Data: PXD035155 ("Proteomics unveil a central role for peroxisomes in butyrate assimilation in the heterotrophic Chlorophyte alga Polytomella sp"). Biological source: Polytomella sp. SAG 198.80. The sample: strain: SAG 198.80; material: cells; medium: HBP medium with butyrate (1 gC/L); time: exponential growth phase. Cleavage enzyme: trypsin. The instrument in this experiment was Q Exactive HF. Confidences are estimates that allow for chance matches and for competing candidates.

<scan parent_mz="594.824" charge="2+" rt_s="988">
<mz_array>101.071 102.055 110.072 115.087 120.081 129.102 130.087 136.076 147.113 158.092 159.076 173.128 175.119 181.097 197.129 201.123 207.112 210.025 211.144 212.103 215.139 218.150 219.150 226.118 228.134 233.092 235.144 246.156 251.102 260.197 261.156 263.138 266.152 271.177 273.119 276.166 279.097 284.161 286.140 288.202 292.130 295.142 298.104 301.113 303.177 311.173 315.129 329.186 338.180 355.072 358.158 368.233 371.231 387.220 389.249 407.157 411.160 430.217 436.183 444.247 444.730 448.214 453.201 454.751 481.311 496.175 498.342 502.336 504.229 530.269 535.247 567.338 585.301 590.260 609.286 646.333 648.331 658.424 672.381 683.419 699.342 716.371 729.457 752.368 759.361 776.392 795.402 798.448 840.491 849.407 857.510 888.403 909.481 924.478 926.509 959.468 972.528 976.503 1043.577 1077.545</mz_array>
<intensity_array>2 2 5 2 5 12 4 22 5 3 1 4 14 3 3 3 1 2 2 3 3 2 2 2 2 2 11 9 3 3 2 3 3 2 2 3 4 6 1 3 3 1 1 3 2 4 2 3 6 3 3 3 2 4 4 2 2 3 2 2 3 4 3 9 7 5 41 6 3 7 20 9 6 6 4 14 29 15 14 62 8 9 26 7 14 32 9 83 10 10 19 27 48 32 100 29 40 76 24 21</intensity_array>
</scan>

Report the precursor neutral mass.
The value is 1187.633 Da, the product of (m/z − 1.00728) and 2.

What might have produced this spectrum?
VYQDGQPLIR, high

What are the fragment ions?
* 101.071 = imm. Q
* 136.076 = imm. Y
* 158.092 = y(1)-NH3
* 175.119 = y(1)
* 235.144 = a(2)
* 263.138 = b(2)
* 271.177 = y(2)-NH3
* 288.202 = y(2)
* 301.113 = int QDG
* 407.157 = int YQD
* 454.751 = y(8)-H2O++
* 481.311 = y(4)-NH3
* 498.342 = y(4)
* 683.419 = y(6)
* 798.448 = y(7)
* 909.481 = y(8)-NH3
* 926.509 = y(8)

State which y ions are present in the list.
y1, y2, y4, y6, y7 and y8.